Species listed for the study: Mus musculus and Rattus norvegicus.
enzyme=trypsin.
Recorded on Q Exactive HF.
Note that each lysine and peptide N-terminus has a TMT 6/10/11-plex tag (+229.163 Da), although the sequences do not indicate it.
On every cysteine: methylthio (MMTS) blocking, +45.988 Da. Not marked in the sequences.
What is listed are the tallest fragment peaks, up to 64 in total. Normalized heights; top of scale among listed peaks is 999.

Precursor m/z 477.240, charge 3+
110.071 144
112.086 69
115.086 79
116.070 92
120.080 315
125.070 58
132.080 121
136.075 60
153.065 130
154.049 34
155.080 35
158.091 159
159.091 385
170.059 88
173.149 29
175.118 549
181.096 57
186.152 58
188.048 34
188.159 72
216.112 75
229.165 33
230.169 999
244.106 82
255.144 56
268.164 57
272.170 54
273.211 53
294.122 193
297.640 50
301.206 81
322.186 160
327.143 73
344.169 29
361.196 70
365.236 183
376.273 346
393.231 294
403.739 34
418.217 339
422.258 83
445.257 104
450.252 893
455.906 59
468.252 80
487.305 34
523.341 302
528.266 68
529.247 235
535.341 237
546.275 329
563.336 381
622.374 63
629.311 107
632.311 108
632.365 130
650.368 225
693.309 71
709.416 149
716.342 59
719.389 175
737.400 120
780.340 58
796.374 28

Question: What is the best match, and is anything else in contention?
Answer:
#1 YGLSSM[+15.9949]QGWR (99%)

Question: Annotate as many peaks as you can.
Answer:
imm. R-17	112.086
imm. Y	136.075
y1-17	158.091
imm. W	159.091
y1	175.118
GW-28 internal	216.112
cleaved tag	230.169
GW internal	244.106
y2-17	344.169
y2	361.196
a1	365.236
b1	393.231
y3	418.217
a2	422.258
b2	450.252
precursor-64^3	455.906
y4-18	528.266
y4-17	529.247
a3	535.341
y4	546.275
b3	563.336
a4	622.374
y5-64	629.311
b4	650.368
y5	693.309
y6-64	716.342
b5-18	719.389
b5	737.400
y6	780.340

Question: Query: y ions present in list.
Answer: y1, y2, y3, y4, y5 and y6.

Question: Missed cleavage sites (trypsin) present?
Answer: None.

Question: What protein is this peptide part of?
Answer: Protein phosphatase 1A (Ppm1a, P49443, Mus musculus), residues 24 to 33; number of other genes with the same peptide: 3.

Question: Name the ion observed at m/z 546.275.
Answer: The peak at m/z 546.275 comes from y4, that is, the last 4 residues (QGWR), charge 1+.